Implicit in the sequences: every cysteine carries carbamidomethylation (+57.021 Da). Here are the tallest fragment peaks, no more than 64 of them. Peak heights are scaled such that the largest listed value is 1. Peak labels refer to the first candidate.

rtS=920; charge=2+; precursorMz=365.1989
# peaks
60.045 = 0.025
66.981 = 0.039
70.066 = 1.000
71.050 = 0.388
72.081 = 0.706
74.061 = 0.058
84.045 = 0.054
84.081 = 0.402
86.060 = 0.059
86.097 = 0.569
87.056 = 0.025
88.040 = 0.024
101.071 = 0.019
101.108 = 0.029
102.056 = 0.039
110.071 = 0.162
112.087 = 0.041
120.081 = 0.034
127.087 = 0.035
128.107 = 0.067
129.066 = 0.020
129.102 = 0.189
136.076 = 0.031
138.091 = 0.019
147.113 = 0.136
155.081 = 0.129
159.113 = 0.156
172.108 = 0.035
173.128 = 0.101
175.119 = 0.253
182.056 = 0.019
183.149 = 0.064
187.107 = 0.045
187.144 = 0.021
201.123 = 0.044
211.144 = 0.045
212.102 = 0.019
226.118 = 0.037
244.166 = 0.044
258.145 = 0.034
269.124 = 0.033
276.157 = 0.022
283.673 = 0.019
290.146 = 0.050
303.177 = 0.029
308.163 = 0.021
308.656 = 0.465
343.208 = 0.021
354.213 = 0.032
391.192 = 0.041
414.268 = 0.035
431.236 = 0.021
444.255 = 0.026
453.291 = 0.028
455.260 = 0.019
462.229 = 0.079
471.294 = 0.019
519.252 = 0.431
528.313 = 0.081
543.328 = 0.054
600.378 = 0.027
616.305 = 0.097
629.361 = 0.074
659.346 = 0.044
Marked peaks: 175.12 y1; 290.15 y2; 391.19 y3; 462.23 y4; 519.25 y5; 616.31 y6; 308.66 y6++; 211.14 b2; 183.15 a2; 101.07 int. GA-CO; 127.09 int. PG-CO; 129.07 int. GA; 155.08 int. PG; 226.12 int. PGA; 70.07 imm P; 74.06 imm T; 86.10 imm L/I; 112.09 imm R-NH3
Call: IPGATN[Deamidated]R
Probability correct: 99%
Other possibilities: none
Chemical formula: C30H52N10O11 | Monoisotopic mass: 728.3817 Da | Error: +2.1 ppm | Intensity explained: 49% | Backbone bonds with an ion: 6 of 6 | From protein: Antithrombin-III (SERPINC1, P41361) | Protein positions: 73-79 | Taxon: Bos taurus | Measured neutral mass: 728.383 Da | Stretches of unproven order: none

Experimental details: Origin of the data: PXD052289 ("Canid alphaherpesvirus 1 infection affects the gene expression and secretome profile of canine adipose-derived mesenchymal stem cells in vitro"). Sample origin: Canis lupus familiaris. Conditions of this sample: material: secretome (conditioned medium) of adipose-derived mesenchymal stem cells; medium: DMEM low glucose. Proteins were proteolysed with trypsin. Instrument = Q Exactive Plus.